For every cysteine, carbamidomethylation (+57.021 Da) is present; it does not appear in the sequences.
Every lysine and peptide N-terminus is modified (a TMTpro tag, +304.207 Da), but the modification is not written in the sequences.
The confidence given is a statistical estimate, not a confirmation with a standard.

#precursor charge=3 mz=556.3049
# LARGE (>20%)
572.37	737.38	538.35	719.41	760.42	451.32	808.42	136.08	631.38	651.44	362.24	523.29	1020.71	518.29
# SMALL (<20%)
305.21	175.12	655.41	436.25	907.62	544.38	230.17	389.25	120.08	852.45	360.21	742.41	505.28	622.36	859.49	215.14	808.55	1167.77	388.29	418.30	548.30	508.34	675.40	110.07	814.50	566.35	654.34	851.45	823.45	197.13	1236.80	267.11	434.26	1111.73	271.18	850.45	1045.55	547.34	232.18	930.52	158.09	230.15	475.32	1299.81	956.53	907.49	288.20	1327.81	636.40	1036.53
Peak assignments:
ion	m/z
y1-NH3+	158.09
y1+	175.12
y2-NH3+	271.18
y2+	288.20
intact tag	305.21
y3+	389.25
b1+	436.25
b2-H2O+	505.28
y4+	518.29
b2+	523.29
b3+	622.36
y5+	631.38
b4+	737.38
y6-H2O+	742.41
y6+	760.42
b5+	808.42
y7+	859.49
b6+	907.49
y8+	930.52
b7+	1036.53
y9+	1045.55
Match: MSVDAVEIETLR
Match probability: 99%
Also possible: none found
Mods: only the fixed ones
Molecular formula: C65[13C]7H124N16[15N]2O24S
Theoretical neutral mass: 1665.8932 Da
Mass error: -0.2 ppm
Bonds covered: 11 of 11
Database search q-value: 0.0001
Species: Mus musculus
Neutral mass: 1665.893 Da

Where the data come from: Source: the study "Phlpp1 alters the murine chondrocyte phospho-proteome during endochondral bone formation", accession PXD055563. Taxon: Mus musculus. Conditions of this sample: material: chondrocytes; extract: total protein (unenriched); fraction: 08. Proteolysis was carried out with trypsin. What were the spectra measured on? Orbitrap Fusion Lumos.